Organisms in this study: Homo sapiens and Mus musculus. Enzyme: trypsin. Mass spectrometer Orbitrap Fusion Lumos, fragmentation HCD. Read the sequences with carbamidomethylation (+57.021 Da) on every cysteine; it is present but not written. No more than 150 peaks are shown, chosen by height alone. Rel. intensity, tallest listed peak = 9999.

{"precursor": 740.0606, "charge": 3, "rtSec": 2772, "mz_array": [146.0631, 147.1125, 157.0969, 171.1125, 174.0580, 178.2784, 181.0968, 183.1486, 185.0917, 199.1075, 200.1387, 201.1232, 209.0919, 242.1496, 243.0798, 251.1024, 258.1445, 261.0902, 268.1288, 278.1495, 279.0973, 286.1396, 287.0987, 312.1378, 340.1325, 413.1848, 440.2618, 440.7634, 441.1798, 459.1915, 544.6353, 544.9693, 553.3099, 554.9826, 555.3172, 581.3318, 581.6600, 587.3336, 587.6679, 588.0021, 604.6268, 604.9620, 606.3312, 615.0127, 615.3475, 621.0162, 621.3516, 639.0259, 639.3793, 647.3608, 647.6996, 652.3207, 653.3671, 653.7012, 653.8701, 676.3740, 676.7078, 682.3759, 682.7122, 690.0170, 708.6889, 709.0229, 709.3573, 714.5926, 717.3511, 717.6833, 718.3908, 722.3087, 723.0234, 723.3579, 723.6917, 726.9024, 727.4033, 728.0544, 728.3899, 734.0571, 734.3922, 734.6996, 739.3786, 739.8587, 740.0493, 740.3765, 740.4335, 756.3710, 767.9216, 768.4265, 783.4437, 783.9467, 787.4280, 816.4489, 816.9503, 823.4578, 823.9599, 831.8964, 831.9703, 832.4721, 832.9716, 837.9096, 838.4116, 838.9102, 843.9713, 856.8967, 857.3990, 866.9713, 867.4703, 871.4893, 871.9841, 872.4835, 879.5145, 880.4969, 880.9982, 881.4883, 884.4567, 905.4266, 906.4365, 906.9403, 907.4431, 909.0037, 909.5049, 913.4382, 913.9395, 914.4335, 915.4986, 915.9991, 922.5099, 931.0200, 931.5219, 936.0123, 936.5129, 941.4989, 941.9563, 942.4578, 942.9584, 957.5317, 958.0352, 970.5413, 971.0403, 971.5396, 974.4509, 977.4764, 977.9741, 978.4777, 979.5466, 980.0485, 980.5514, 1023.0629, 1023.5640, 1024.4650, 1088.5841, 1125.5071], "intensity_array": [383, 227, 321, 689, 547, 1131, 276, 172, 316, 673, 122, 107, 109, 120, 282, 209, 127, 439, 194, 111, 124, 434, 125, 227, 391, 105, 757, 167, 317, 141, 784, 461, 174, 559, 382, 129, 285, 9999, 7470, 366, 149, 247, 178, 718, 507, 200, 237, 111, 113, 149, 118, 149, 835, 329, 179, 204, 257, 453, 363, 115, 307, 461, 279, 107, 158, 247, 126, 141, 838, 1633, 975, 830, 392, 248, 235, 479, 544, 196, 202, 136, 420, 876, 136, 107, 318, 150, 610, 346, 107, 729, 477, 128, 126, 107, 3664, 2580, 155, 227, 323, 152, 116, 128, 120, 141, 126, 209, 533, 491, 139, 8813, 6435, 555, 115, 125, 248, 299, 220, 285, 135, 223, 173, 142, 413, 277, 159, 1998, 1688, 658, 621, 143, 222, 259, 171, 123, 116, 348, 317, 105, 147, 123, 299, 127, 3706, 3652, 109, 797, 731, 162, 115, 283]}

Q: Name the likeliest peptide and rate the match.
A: [Acetyl]-MSPTPPLFSLPEARTRFTK, probability 99%

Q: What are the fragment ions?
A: 146.0631 a1 | 147.1125 y1 | 157.0969 internal-SP-CO | 171.1125 internal-PT-CO | 174.0580 b1 | 181.0968 internal-PT-H2O | 185.0917 internal-SP | 199.1075 internal-PT | 201.1232 internal-SL | 243.0798 b2-H2O | 261.0902 b2 | 268.1288 internal-SPT-H2O | 286.1396 internal-SPT | 340.1325 b3-H2O | 440.2618 y7++ | 440.7634 y7++ M+1 | 441.1798 b4-H2O | 459.1915 b4 | 553.3099 y9++ | 621.0162 y16+++ | 621.3516 y16+++ M+1 | 653.3671 y11++ | 653.8701 y11++ M+1 | 682.3759 y18+++ | 682.7122 y18+++ M+1 | 718.3908 y12-NH3++ | 726.9024 y12++ | 727.4033 y12++ M+1 | 734.0571 prec-H2O+++ | 734.3922 prec-H2O+++ M+1 | 783.4437 y13++ | 783.9467 y13++ M+1 | 823.4578 y14-NH3++ | 823.9599 y14-NH3++ M+1 | 831.9703 y14++ | 832.4721 y14++ M+1 | 832.9716 y14++ M+2 | 871.4893 y15-H2O++ | 871.9841 y15-NH3++ | 872.4835 y15-NH3++ M+1 | 879.5145 y7 | 880.4969 y15++ | 880.9982 y15++ M+1 | 922.5099 y16-NH3++ | 931.0200 y16++ | 931.5219 y16++ M+1 | 970.5413 y17-H2O++ | 971.0403 y17-H2O++ M+1 | 971.5396 y17-H2O++ M+2 | 979.5466 y17++ | 980.0485 y17++ M+1 | 980.5514 y17++ M+2 | 1023.0629 y18++ | 1023.5640 y18++ M+1 | 1088.5841 y9-NH3